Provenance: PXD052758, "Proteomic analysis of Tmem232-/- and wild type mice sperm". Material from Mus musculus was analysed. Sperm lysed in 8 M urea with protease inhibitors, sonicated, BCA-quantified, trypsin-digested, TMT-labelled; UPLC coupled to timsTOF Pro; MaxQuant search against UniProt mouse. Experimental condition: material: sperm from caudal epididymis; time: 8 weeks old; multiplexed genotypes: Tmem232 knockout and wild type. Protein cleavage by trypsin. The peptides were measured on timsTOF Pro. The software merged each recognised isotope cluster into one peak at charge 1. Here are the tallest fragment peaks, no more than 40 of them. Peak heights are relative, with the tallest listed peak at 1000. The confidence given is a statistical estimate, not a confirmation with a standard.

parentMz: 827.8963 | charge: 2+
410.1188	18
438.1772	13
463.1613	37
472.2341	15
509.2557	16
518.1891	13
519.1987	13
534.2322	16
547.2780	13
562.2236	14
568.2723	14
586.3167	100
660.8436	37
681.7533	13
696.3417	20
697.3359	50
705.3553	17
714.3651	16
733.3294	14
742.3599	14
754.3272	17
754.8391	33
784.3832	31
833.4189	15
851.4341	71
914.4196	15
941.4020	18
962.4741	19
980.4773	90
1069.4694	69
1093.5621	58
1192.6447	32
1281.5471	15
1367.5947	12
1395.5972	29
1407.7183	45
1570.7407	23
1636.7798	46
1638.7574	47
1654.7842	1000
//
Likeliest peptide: SC(cam)SQVLEHQPDNIK
ID confidence: very high, 99%
Chemical formula: C68H111N21O25S
Monoisotopic mass: 1653.7781 Da
Error: -0.0 ppm
Backbone bonds with an ion: 12 of 13
Protein match: Peptidyl-prolyl cis-trans isomerase FKBP8 (Fkbp8, O35465)
Residues whose order the peaks leave open: P10-D11
Fragment annotation: 586.3167 y5, 714.3651 y6, 851.4341 y7, 980.4773 y8, 1093.5621 y9, 547.2780 y9^2+, 1192.6447 y10, 660.8436 y11^2+, 1407.7183 y12, 784.3832 y13^2+, 463.1613 b4, 562.2236 b5, 941.4020 b8, 1069.4694 b9, 1281.5471 b11, 1395.5972 b12, 754.8391 b13^2+, 472.2341 y4-17, 833.4189 y7-18, 962.4741 y8-18, 534.2322 a5, 1367.5947 a12, 1654.7842 prec